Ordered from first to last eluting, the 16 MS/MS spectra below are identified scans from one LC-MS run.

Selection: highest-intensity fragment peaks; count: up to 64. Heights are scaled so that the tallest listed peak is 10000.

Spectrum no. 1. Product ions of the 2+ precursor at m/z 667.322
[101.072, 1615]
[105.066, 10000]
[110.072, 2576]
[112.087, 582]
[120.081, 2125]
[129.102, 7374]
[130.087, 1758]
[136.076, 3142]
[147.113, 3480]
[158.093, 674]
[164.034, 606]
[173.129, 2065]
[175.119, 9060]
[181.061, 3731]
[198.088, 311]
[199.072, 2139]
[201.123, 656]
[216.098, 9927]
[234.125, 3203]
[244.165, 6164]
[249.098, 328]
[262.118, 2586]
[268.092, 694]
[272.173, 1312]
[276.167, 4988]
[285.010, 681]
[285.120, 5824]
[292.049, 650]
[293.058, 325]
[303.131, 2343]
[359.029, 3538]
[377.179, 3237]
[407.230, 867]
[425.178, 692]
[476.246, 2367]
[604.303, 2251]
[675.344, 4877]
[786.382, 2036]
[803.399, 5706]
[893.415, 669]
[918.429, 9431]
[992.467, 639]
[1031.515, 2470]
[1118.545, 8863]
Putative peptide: SQSIDQAQVSDR
P(correct): 0.99
Elemental formula: C52H88N18O23
Cleavages seen: 9 of 11
Observed mass: 1332.629 Da
What each peak is:
216.098,b2
918.429,y8
175.119,y1
1118.545,y10
285.120,b3-H2O
803.399,y7
675.344,y6
377.179,y3
1031.515,y9
476.246,y4
303.131,b3
604.303,y5
199.072,b2-NH3
173.129,int(SI-CO)
786.382,y7-NH3
101.072,imm. Q
158.093,y1-NH3
201.123,int(SI)
112.087,imm. R-NH3
198.088,b2-H2O

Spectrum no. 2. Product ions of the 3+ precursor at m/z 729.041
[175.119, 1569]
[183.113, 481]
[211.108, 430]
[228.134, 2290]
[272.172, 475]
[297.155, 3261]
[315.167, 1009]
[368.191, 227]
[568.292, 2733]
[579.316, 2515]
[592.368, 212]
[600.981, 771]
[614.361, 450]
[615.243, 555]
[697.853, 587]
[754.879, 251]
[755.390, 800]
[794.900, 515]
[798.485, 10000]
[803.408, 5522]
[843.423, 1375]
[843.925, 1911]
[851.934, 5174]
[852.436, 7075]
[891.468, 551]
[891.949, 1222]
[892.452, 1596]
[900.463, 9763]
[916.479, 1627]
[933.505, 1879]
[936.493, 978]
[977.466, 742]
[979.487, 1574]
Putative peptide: LNSAPPPSSNTSVPSPSHRPR
P(correct): 0.90
Elemental formula: C92H149N31O31
Cleavages seen: 9 of 20
Observed mass: 2184.101 Da
What each peak is:
900.463,y17++
852.436,y16++ M+1
803.408,y15++
851.934,y16++
297.155,b3-H2O
228.134,b2
843.925,y16-NH3++ M+1
933.505,y8
916.479,y8-NH3
892.452,y17-NH3++ M+1
979.487,y19++
175.119,y1
843.423,y16-NH3++
891.949,y17-NH3++
315.167,b3
794.900,y15-NH3++
272.172,y2
211.108,b2-NH3
754.879,y14++
368.191,b4-H2O

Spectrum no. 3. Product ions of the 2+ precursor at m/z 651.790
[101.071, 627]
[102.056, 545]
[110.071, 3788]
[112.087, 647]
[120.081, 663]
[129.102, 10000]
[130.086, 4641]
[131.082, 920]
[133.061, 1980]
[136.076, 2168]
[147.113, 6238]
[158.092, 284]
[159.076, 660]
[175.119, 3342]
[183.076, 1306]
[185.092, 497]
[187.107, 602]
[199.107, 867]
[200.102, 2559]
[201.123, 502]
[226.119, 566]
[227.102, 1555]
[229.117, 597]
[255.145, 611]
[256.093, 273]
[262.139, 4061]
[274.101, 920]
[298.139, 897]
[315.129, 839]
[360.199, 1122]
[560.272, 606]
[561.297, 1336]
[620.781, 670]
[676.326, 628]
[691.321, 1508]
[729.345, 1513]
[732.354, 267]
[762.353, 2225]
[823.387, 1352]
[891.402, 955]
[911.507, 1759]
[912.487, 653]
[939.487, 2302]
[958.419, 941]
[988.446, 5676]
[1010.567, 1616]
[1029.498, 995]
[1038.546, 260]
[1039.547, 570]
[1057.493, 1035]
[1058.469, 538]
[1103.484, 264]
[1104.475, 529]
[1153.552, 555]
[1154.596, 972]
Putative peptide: AQDPEAMAEGQR
P(correct): 0.99
Elemental formula: C51H83N17O21S
Cleavages seen: 8 of 11
Observed mass: 1301.565 Da
What each peak is:
988.446,y9
175.119,y1
200.102,b2
762.353,y7
691.321,y6
183.076,b2-NH3
360.199,y3
891.402,y8
298.139,int(PEA)
315.129,b3
112.087,imm. R-NH3
101.071,imm. Q
560.272,y5
102.056,imm. E
158.092,y1-NH3
1103.484,y10

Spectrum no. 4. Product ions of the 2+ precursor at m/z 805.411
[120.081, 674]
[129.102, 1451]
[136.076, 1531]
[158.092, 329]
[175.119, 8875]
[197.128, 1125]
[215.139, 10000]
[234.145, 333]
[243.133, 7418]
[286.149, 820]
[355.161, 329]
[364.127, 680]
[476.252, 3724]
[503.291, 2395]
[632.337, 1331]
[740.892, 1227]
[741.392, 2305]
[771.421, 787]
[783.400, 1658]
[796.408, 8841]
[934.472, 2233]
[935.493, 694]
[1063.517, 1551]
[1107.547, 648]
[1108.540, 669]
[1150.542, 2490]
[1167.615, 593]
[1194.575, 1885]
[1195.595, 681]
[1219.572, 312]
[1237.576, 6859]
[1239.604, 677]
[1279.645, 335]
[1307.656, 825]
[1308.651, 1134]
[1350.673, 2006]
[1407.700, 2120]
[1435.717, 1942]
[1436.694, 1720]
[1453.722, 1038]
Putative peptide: ELISSEYRETVQR
P(correct): 0.99
Elemental formula: C68H112N20O25
Cleavages seen: 7 of 12
Protein match: Syntaxin-121 (SYP121, Q9ZSD4)
Observed mass: 1608.807 Da
What each peak is:
215.139,a2
175.119,y1
796.408,parent-H2O++
243.133,b2
1237.576,y10-NH3
476.252,y7++
1150.542,y9-NH3
503.291,y4
934.472,y7-NH3
1350.673,y11-NH3
1435.717,b12
1063.517,y8-NH3
136.076,imm. Y
632.337,y5
740.892,y12++
1308.651,b11 M+1
1307.656,b11
286.149,y2-NH3
771.421,y6-NH3
1107.547,b9
158.092,y1-NH3

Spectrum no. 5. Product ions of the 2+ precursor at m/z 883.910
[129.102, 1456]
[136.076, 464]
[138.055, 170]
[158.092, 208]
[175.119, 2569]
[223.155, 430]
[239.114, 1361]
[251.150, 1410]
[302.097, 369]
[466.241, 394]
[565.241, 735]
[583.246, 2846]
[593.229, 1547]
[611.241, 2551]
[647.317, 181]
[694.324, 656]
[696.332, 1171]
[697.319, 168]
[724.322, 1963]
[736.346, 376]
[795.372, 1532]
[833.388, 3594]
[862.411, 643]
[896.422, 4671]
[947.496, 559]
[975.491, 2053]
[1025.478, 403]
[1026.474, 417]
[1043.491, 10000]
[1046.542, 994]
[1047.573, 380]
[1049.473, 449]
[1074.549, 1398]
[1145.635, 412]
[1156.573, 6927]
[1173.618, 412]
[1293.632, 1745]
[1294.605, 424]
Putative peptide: AGEDTHLFTTNNYAGR
P(correct): 0.99
Elemental formula: C75H111N23O27
Cleavages seen: 8 of 15
Observed mass: 1765.805 Da
What each peak is:
1043.491,y9
1156.573,y10
896.422,y8
583.246,a6
175.119,y1
611.241,b6
724.322,b7
1293.632,y11
593.229,b6-H2O
795.372,y7
251.150,int(HL)
239.114,int(TH)
696.332,a7
694.324,y6
136.076,imm. Y
223.155,int(HL-CO)
1026.474,y9-H2O M+1
1025.478,y9-H2O
466.241,y4
302.097,int(GED)
158.092,y1-NH3
647.317,y11++

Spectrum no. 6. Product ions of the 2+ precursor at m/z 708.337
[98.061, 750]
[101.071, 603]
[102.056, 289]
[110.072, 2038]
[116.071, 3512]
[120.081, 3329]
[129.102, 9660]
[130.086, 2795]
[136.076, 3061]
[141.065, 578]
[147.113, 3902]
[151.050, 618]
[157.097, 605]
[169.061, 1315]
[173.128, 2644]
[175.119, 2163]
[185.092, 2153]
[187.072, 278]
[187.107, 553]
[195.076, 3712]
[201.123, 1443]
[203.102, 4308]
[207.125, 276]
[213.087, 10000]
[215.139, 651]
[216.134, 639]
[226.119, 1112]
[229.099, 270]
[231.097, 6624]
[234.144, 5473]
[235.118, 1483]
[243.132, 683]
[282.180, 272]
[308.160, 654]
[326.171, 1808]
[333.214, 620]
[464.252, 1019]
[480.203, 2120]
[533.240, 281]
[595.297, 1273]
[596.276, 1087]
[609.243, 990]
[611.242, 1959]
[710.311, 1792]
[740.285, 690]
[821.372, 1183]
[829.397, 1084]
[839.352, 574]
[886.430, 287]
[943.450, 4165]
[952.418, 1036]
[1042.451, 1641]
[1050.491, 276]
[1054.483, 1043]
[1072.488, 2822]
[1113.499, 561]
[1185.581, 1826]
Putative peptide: KYATMASEHSYK
P(correct): 0.85
Alternative assignments: anything else 0.15
Elemental formula: C62H94N16O20S
Cleavages seen: 3 of 11
Observed mass: 1414.659 Da
What each peak is:
129.102,y1-H2O
147.113,y1
136.076,imm. Y
130.086,y1-NH3
110.072,imm. H
595.297,b5
821.372,y7
952.418,y8
464.252,b4
102.056,imm. E

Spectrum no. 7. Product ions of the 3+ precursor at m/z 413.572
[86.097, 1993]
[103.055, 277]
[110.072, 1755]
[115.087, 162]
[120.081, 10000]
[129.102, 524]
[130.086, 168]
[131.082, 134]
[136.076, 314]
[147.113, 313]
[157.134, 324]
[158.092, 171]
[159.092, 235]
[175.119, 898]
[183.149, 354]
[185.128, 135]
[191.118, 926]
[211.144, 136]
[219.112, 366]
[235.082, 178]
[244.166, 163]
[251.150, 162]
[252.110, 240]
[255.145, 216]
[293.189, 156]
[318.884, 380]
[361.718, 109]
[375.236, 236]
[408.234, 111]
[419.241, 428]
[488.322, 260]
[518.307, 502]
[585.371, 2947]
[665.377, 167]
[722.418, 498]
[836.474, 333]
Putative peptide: FAALNHPLSLR
P(correct): 0.99
Elemental formula: C57H91N17O14
Cleavages seen: 7 of 10
Observed mass: 1237.694 Da
What each peak is:
120.081,imm. F
585.371,y5
86.097,imm. L/I
110.072,imm. H
191.118,a2
175.119,y1
219.112,b2
183.149,int(PL-CO)
836.474,y7
157.134,int(AL-CO)
488.322,y4
252.110,int(NH)
375.236,y3
158.092,y1-NH3
293.189,y5++
211.144,int(PL)
185.128,int(AL)
361.718,y6++

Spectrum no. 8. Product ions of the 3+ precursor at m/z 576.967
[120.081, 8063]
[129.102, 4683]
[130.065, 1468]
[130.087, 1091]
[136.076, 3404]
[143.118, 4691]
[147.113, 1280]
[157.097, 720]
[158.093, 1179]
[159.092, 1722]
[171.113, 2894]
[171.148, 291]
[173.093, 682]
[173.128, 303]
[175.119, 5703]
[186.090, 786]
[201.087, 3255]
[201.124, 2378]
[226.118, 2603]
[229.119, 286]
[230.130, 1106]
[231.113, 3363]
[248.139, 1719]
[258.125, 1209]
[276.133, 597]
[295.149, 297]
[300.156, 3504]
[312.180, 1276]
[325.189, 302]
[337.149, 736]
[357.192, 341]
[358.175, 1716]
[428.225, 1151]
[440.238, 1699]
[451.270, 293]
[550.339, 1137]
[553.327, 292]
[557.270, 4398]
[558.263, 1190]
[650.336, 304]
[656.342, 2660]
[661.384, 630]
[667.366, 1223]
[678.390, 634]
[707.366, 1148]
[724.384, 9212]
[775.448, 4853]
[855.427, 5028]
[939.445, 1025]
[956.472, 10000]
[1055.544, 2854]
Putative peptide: QFVAEVVTMGNLQHR
P(correct): 0.85
Alternative assignments: QFVAEVVTMGNIQHR 0.10
The I/L forms fit the peaks equally well.
Elemental formula: C75H121N23O22S
Cleavages seen: 10 of 14
Observed mass: 1727.879 Da
What each peak is (top candidate):
956.472,y8
724.384,y6
120.081,imm. F
175.119,y1
855.427,y7
143.118,int(VA-CO)
557.270,b5-H2O
300.156,int(VAE)
201.087,int(AE)
171.113,int(VA)
1055.544,y9
656.342,b6-H2O
201.124,int(VT)
248.139,a2
358.175,b3-NH3
440.238,y3
312.180,y2
667.366,y5
258.125,b2-H2O
558.263,b5-NH3
158.093,y1-NH3
428.225,b4-H2O
707.366,y6-NH3
939.445,y8-NH3
173.093,int(AE-CO)
276.133,b2
357.192,b3-H2O
650.336,y5-NH3
173.128,int(VT-CO)
295.149,y2-NH3
553.327,y4
229.119,int(EV)

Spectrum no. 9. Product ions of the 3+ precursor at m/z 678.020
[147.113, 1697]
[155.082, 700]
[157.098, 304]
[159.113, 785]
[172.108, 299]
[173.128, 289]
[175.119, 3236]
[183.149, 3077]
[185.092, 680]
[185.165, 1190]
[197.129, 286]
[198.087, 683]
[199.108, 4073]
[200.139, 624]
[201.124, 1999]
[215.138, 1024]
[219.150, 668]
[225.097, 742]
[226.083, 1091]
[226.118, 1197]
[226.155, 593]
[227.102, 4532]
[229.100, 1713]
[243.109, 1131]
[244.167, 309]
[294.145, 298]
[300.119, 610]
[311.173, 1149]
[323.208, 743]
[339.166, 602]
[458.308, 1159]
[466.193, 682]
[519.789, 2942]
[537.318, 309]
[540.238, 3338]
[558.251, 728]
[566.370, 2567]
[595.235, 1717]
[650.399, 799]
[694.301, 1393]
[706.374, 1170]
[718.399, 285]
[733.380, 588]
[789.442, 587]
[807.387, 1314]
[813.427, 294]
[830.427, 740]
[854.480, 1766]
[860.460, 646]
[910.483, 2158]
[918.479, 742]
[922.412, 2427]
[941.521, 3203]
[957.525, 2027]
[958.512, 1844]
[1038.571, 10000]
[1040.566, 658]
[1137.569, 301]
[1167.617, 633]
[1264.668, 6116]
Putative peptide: QNISDPIPEPSGFLSFRK
P(correct): 0.99
Elemental formula: C92H142N24O28
Cleavages seen: 10 of 17
Observed mass: 2031.038 Da
What each peak is:
1038.571,y9
1264.668,y11
227.102,int(PE)
199.108,int(PE-CO)
540.238,b5-H2O
941.521,y8
519.789,y9++
201.124,int(IS)
854.480,y7
147.113,y1
243.109,b2
226.083,b2-NH3
650.399,y5
225.097,b2-H2O
830.427,y15-NH3++
558.251,b5
185.092,int(PS)
1167.617,y10
300.119,int(SDP)
339.166,b3-NH3
537.318,y4
157.098,int(PS-CO)
173.128,int(IS-CO)

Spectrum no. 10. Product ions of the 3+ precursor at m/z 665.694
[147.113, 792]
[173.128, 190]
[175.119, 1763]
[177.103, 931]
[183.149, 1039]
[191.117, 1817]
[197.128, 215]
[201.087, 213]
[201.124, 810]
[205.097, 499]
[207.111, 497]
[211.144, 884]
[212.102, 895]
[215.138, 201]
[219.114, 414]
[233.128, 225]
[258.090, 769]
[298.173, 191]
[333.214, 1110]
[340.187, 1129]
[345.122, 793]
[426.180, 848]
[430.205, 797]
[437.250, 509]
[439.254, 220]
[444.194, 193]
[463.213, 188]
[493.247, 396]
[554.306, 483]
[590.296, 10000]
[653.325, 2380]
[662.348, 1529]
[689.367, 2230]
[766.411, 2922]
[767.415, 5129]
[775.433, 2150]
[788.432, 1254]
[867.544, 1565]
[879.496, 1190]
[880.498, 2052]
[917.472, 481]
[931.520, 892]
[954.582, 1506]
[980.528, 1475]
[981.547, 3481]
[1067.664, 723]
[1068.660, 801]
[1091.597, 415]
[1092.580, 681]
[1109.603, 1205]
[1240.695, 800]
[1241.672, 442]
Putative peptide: KALGYEIVGFEVVPC(+57.02)SVK
P(correct): 0.99
Elemental formula: C92H147N21O26S
Cleavages seen: 10 of 17
Observed mass: 1994.060 Da
What each peak is:
590.296,y5
689.367,y6
775.433,b7
662.348,b6
788.432,y7
333.214,y3
931.520,b9
345.122,int(PC(+57.02)S)
147.113,y1
917.472,y8
493.247,y4

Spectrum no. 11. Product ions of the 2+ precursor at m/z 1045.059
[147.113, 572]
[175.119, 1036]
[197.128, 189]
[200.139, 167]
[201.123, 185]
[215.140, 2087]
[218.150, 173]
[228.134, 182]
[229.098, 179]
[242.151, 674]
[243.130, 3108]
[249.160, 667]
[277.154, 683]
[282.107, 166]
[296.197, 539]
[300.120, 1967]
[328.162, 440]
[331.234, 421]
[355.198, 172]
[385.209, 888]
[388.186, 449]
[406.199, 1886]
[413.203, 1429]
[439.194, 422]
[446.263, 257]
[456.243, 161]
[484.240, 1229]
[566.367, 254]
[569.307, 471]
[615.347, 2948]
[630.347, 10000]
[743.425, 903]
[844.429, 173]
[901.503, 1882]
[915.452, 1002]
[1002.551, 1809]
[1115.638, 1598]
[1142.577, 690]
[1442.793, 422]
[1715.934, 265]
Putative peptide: ELYLQNNVLTGTIPSDLAK
P(correct): 0.99
Elemental formula: C93H153N23O31
Cleavages seen: 11 of 18
Observed mass: 2088.103 Da
What each peak is:
630.347,y6
215.140,a2
300.120,int(PSD)
406.199,b3
901.503,y9
1002.551,y10
1115.638,y11
413.203,int(IPSD)
484.240,int(PSDLA)
743.425,y7
277.154,int(LY)
242.151,int(LQ)
249.160,int(LY-CO)
147.113,y1
388.186,b3-H2O
328.162,int(NNV)
1442.793,y14
331.234,y3
446.263,y4
201.123,y2-NH3
218.150,y2
200.139,y2-H2O
282.107,int(PSD-H2O)

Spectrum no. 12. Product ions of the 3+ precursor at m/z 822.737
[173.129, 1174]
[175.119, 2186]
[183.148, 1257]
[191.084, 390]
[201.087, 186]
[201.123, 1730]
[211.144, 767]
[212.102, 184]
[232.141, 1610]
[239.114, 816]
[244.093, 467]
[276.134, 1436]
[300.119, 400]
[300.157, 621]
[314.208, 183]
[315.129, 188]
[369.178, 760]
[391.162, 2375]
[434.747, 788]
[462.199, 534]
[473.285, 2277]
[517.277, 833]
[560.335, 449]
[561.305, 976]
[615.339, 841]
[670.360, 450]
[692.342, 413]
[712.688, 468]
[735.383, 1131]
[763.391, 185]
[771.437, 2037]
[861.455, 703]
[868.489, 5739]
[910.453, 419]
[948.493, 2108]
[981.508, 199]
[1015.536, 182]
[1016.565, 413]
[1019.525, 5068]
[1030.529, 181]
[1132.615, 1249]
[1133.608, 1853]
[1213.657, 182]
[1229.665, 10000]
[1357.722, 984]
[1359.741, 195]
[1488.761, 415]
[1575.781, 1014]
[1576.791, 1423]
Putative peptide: SLKPSWSLMTC(+57.02)C(+57.02)FPPLTLDGR
P(correct): 0.90
Elemental formula: C109H172N28O31S3
Cleavages seen: 6 of 20
Observed mass: 2465.189 Da
What each peak is:
868.489,y8
175.119,y1
771.437,y7
201.123,b2
232.141,y2
173.129,a2
561.305,y5
434.747,y8++

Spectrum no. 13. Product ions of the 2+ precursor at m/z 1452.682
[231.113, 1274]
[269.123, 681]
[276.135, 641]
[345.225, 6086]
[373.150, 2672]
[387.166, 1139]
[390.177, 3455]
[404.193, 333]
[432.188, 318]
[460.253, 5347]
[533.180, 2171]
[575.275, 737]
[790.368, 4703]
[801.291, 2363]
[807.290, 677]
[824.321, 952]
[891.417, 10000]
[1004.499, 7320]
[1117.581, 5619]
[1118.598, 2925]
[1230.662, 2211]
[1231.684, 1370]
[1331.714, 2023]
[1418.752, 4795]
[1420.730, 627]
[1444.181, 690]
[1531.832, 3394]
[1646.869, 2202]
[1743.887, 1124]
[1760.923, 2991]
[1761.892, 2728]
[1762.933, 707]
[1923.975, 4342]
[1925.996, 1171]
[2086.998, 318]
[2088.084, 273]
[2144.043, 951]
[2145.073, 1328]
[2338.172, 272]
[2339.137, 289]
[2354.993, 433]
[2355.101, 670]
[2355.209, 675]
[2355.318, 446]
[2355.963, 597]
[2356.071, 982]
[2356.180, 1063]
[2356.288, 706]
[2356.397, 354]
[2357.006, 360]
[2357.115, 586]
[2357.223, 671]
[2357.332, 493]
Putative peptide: QFNC(+57.02)PNGYYNDLSTLLLTTNDDAVR
P(correct): 0.99
Elemental formula: C125H190N34O44S
Cleavages seen: 18 of 24
Observed mass: 2903.349 Da
What each peak is:
891.417,y8
1004.499,y9
345.225,y3
1117.581,y10
460.253,y4
1418.752,y13
790.368,y7
1923.975,y17
390.177,b3
1531.832,y14
1760.923,y16
373.150,b3-NH3
801.291,b7-NH3
1230.662,y11
1646.869,y15
533.180,b4-NH3
1331.714,y12
1743.887,y16-NH3
2144.043,y19
575.275,y5
1444.181,parent-NH3++
269.123,int(PNG)
276.135,b2
2086.998,y18
432.188,int(PNGY)

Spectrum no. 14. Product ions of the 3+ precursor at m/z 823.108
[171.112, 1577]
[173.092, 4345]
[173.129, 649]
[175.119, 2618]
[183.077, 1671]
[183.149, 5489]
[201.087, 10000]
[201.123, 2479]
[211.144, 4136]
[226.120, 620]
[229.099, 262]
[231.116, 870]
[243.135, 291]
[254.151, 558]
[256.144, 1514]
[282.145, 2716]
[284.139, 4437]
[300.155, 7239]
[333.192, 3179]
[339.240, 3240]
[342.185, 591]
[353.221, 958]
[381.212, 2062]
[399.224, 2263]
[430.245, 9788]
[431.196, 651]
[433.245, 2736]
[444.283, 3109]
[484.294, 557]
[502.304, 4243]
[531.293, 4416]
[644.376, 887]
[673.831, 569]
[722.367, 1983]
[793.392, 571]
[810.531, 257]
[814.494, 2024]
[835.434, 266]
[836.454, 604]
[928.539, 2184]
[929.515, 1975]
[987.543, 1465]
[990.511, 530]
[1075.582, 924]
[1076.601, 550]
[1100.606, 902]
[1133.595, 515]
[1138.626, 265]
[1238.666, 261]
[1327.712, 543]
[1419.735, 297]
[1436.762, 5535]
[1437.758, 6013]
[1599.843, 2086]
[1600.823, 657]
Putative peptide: EAVVMPIKYPTYFNGLLTPWK
P(correct): 0.99
Elemental formula: C120H179N25O29S
Cleavages seen: 10 of 20
Protein match: AT2G34560 protein (CCP1, B9DGC0)
Observed mass: 2466.302 Da
What each peak is:
201.087,b2
430.245,y3
300.155,b3
1437.758,y12 M+1
1436.762,y12
183.149,int(PI-CO)
284.139,int(PW)
531.293,y4
173.092,a2
502.304,int(PIKY)
211.144,int(PI)
339.240,int(PIK)
333.192,y2
282.145,b3-H2O
399.224,b4
381.212,b4-H2O
183.077,b2-H2O
171.112,int(AV)
256.144,int(PW-CO)
1075.582,y9
644.376,y5
231.116,int(VM)
342.185,int(MPI)
1419.735,y12-NH3
229.099,int(MP)
1238.666,y10

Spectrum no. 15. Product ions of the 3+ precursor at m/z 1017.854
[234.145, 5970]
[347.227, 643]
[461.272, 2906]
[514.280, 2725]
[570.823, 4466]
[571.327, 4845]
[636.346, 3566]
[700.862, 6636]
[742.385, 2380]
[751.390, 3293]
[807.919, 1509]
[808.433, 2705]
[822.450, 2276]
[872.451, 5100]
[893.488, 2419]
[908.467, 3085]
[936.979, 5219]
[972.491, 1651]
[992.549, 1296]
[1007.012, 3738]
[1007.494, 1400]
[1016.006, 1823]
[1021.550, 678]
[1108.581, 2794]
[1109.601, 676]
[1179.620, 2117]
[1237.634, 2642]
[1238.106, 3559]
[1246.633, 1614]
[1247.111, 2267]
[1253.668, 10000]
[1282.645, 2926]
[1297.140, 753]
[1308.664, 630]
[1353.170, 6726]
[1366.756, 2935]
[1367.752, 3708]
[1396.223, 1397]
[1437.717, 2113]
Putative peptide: RREEEITLLMETLEEASLSSSSVNLSK
P(correct): 0.99
Elemental formula: C127H219N35O49S
Cleavages seen: 14 of 26
Observed mass: 3050.540 Da
What each peak is:
1253.668,b10-H2O
1353.170,b24++
700.862,b11++
234.145,y2
936.979,b15++
872.451,b14++
571.327,b9++ M+1
570.823,b9++
1007.012,b17-H2O++
636.346,b10++
1238.106,b22-NH3++
751.390,b12++
908.467,y9
461.272,y4
1108.581,y11
514.280,b8++
742.385,b12-H2O++
1179.620,y12
1437.717,y14
1016.006,b17++
972.491,b16++
807.919,b13++
1007.494,b17-NH3++
1297.140,y24-NH3++
1021.550,y10
347.227,y3
1308.664,y13
Probably mixed in: DFYNGAIGGFVAGASVLGYR (2+), giving y8 822.450, y9 893.488, y10 992.549, y14 1366.756

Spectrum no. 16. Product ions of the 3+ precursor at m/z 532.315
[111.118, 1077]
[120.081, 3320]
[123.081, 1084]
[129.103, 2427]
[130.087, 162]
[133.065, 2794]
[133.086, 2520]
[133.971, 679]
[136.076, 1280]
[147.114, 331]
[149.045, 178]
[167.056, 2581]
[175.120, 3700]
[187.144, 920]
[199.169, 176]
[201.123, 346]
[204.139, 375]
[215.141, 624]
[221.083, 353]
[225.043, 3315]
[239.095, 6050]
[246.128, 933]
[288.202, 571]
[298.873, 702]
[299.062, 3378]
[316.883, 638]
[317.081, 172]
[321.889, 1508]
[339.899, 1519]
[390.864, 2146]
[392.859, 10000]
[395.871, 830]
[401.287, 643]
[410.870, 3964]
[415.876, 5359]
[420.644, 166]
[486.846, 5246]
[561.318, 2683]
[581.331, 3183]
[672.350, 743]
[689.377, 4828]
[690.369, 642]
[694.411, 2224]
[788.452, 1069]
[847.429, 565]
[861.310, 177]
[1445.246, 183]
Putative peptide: (-17.03)-QLLKDLIVQC(+57.02)LLR
P(correct): 0.99
Elemental formula: C72H127N19O19S
Cleavages seen: 8 of 12
Observed mass: 1593.923 Da
What each peak is:
689.377,y5
175.120,y1
581.331,b5
561.318,y4
694.411,b6
788.452,y6
672.350,y5-NH3
401.287,y3
288.202,y2

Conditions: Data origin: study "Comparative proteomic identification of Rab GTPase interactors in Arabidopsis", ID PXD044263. Material from Arabidopsis thaliana was analysed. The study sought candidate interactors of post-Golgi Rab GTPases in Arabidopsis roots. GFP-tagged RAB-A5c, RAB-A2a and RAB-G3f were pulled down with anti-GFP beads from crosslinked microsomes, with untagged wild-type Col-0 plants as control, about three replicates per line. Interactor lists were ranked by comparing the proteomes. Recorded for this sample: strain: Col-0; material: roots; treatment: naphthyl acetic acid; dose: 5 µM; time: 3 days after treatment (17 days growth); medium: 0.3x Murashige and Skoog, 1% sucrose, liquid; extract: anti-GFP co-immunoprecipitation of crosslinked microsomes. Proteins were cut into peptides with trypsin. Measurements were performed with Q Exactive as the instrument.